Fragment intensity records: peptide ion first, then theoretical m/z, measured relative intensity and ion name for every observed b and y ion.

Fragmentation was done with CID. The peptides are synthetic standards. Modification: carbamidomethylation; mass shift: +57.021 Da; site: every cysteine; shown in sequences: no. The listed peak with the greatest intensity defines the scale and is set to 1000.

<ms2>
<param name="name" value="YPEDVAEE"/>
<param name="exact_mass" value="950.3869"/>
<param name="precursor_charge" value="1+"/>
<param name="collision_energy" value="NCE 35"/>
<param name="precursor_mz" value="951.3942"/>
<peak_mz>390.166 447.209 505.193 562.235 604.261 675.298 788.331 804.341</peak_mz>
<h>100 80 340 10 560 630 160 1000</h>
<label>"b3" "y4" "b4" "y5" "b5" "b6" "y7" "b7"</label>
</ms2>

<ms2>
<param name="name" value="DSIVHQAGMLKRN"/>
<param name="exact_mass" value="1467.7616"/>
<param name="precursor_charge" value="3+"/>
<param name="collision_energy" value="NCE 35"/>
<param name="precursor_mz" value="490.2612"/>
<peak_mz>316.150 417.257 459.253 470.221 527.782 530.341 577.317 633.859 668.861 718.403</peak_mz>
<h>77 77 115 38 731 77 1000 154 115 77</h>
<label>"b3" "y3" "y8^2" "b9^2" "y9^2" "y4" "y10^2" "y11^2" "b12^2" "y6"</label>
</ms2>

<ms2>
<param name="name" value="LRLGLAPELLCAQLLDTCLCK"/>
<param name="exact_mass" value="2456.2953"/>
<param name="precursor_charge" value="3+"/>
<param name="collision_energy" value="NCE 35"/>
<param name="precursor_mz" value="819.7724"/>
<peak_mz>270.192 307.143 383.277 420.228 425.761 440.298 455.212 482.303 511.754 538.845 553.382 575.783 580.258 611.302 618.860 624.419 654.379 681.306 691.317 718.408 721.472 747.859 774.950 796.333 804.401 831.492 850.515 889.006 909.417 917.449 939.529 952.968 963.599 1009.510 1019.545 1022.501 1076.683 1094.562 1150.559 1156.102 1221.597 1236.713 1307.750 1381.627 1435.809</peak_mz>
<h>10 70 10 40 20 20 20 40 20 60 20 20 200 30 90 90 200 210 80 500 10 30 1000 690 50 150 40 340 630 90 300 30 80 20 130 260 340 30 120 430 80 30 40 50 20</h>
<label>"b2" "y2" "b3" "y3" "b8^2" "b4" "y7^2" "b9^2" "y8^2" "b10^2" "b5" "y9^2" "y4" "y10^2" "b11^2" "b6" "b12^2" "y5" "y11^2" "b13^2" "b7" "y12^2" "b14^2" "y6" "y13^2" "b15^2" "b8" "b16^2" "y7" "y15^2" "b17^2" "y16^2" "b9" "y17^2" "b18^2" "y8" "b10" "y19^2" "y9" "b20^2" "y10" "b11" "b12" "y11" "b13"</label>
</ms2>

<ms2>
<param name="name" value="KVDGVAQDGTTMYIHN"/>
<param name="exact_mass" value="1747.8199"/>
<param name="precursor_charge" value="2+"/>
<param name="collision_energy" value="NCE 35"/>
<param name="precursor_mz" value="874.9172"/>
<peak_mz>270.120 343.198 383.204 407.209 435.719 468.716 486.243 499.287 526.229 536.767 546.267 570.325 590.259 602.287 625.777 675.311 677.308 683.819 698.383 703.822 740.361 761.336 778.355 808.891 810.870 813.410 879.403 936.424 971.479 1051.451 1072.527 1179.510 1203.567 1250.547 1349.615 1366.631 1406.637 1479.715 1521.664 1620.732</peak_mz>
<h>100 110 70 10 10 20 20 80 20 10 110 70 20 30 40 40 60 40 100 70 110 150 80 1000 90 460 20 340 60 130 40 60 150 270 50 140 180 510 70 20</h>
<label>"y2" "b3" "y3" "b8^2" "b9^2" "y8^2" "b10^2" "b5" "y9^2" "b11^2" "y4" "b6" "y10^2" "b12^2" "y11^2" "y12^2" "y5" "b13^2" "b7" "y13^2" "b14^2" "y14^2" "y6" "b15^2" "y15^2" "b8" "y7" "y8" "b10" "y9" "b11" "y10" "b12" "y11" "y12" "b13" "y13" "b14" "y14" "y15"</label>
</ms2>

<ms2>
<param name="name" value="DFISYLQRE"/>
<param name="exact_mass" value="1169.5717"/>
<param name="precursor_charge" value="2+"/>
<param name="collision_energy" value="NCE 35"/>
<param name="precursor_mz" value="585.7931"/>
<peak_mz>263.103 273.156 304.162 376.187 398.203 432.220 454.745 463.219 512.267 528.280 545.304 626.282 708.367 739.366 795.400 867.425 908.484 1023.526</peak_mz>
<h>516 21 253 337 21 368 389 232 505 137 495 74 316 242 1000 221 200 211</h>
<label>"b2" "y4^2" "y2" "b3" "y6^2" "y3" "y7^2" "b4" "b8^2" "y8^2" "y4" "b5" "y5" "b6" "y6" "b7" "y7" "b8"</label>
</ms2>

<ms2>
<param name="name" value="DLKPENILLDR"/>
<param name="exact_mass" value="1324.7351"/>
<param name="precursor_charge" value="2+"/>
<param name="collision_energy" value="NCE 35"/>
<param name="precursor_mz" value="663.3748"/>
<peak_mz>357.213 403.230 454.266 485.272 516.314 518.805 549.319 583.309 605.861 629.398 743.441 810.436 872.484 923.520 969.536 1097.631 1151.631</peak_mz>
<h>20 20 10 60 30 10 250 20 460 30 30 20 20 10 1000 10 30</h>
<label>"b3" "y3" "b4" "y8^2" "y4" "b9^2" "y9^2" "b5" "y10^2" "y5" "y6" "b7" "y7" "b8" "y8" "y9" "b10"</label>
</ms2>

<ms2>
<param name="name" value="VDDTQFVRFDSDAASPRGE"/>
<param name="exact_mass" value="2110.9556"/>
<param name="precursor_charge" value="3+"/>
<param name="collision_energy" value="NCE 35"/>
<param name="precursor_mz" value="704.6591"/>
<peak_mz>330.130 431.177 458.236 481.241 545.268 559.236 576.252 612.288 616.305 654.302 655.804 687.342 713.318 748.836 777.371 784.355 802.369 805.373 827.871 841.400 889.401 891.924 949.437 954.448 961.474 982.958 1004.428 1006.951 1108.542 1151.496 1223.569</peak_mz>
<h>48 71 524 71 1000 95 48 167 905 262 238 310 143 905 405 857 143 190 500 214 190 95 381 48 95 24 48 119 24 48 48</h>
<label>"b3" "b4" "y4" "b8^2" "y5" "b5" "y11^2" "b10^2" "y6" "y12^2" "b11^2" "y7" "b12^2" "b13^2" "y14^2" "b14^2" "y8" "b7" "b15^2" "y15^2" "y9" "y16^2" "y17^2" "b17^2" "b8" "b18^2" "y10" "y18^2" "b9" "y11" "b10"</label>
</ms2>

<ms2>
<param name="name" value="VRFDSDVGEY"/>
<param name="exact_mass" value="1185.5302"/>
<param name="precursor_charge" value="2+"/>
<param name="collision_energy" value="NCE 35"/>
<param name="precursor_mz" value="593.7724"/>
<peak_mz>182.081 256.177 311.124 368.145 403.245 410.203 438.714 467.214 503.235 518.272 544.238 582.241 605.304 669.273 720.331 819.400 876.421 931.368 1005.464</peak_mz>
<h>190 40 30 250 10 30 40 70 750 60 10 30 40 30 140 640 190 40 1000</h>
<label>"y1" "b2" "y2" "y3" "b3" "b7^2" "b8^2" "y4" "b9^2" "b4" "y9^2" "y5" "b5" "y6" "b6" "b7" "b8" "y8" "b9"</label>
</ms2>